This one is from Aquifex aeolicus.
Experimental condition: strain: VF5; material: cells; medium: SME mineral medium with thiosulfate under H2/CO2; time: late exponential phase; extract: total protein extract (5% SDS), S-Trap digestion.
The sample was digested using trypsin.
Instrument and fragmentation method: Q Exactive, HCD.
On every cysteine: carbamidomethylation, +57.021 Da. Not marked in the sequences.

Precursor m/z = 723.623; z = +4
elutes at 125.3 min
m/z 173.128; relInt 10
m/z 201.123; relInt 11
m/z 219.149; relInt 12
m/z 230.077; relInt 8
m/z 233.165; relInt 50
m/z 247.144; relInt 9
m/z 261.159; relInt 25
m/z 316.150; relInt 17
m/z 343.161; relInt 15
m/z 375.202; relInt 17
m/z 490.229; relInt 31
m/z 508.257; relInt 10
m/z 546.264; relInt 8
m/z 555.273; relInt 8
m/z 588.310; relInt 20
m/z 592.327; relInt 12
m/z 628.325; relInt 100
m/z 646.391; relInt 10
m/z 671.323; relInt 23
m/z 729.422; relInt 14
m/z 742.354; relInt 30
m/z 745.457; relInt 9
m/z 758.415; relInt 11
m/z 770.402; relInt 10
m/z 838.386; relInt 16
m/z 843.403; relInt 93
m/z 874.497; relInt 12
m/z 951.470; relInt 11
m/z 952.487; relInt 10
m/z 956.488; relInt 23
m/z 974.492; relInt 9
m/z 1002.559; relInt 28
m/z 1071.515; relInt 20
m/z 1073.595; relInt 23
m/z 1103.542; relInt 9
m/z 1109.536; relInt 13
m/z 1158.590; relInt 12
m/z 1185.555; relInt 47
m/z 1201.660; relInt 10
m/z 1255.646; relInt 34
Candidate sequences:
1. VGEHAMVGGLTGVSLDIPPYTVASGQHAK | 0.60
Neutral mass: 2890.463 Da
Fragment annotation:
m/z 173.128; relInt 10; id ?
m/z 201.123; relInt 11; id y2-NH3
m/z 219.149; relInt 12; id ?
m/z 230.077; relInt 8; id ?
m/z 233.165; relInt 50; id ?
m/z 247.144; relInt 9; id ?
m/z 261.159; relInt 25; id ?
m/z 316.150; relInt 17; id int. SLD
m/z 343.161; relInt 15; id ?
m/z 375.202; relInt 17; id ?
m/z 490.229; relInt 31; id ?
m/z 508.257; relInt 10; id ?
m/z 546.264; relInt 8; id b12-H2O(2+)
m/z 555.273; relInt 8; id b12(2+)
m/z 588.310; relInt 20; id ?
m/z 592.327; relInt 12; id ?
m/z 628.325; relInt 100; id y12(2+)
m/z 646.391; relInt 10; id ?
m/z 671.323; relInt 23; id ?
m/z 729.422; relInt 14; id ?
m/z 742.354; relInt 30; id ?
m/z 745.457; relInt 9; id ?
m/z 758.415; relInt 11; id ?
m/z 770.402; relInt 10; id ?
m/z 838.386; relInt 16; id b9
m/z 843.403; relInt 93; id ?
m/z 874.497; relInt 12; id ?
m/z 951.470; relInt 11; id b10
m/z 952.487; relInt 10; id ?
m/z 956.488; relInt 23; id ?
m/z 974.492; relInt 9; id ?
m/z 1002.559; relInt 28; id ?
m/z 1071.515; relInt 20; id ?
m/z 1073.595; relInt 23; id ?
m/z 1103.542; relInt 9; id ?
m/z 1109.536; relInt 13; id b12
m/z 1158.590; relInt 12; id y11
m/z 1185.555; relInt 47; id ?
m/z 1201.660; relInt 10; id ?
m/z 1255.646; relInt 34; id y12
Further peaks fit a co-eluting peptide: FLNDITAYTTMR, charge 2, m/z 723.36; its peaks: b2 261.159, b3 375.202, b4 490.229, y4 508.257, y6 742.354, y7 843.403, y8 956.488, y9 1071.515, y10 1185.555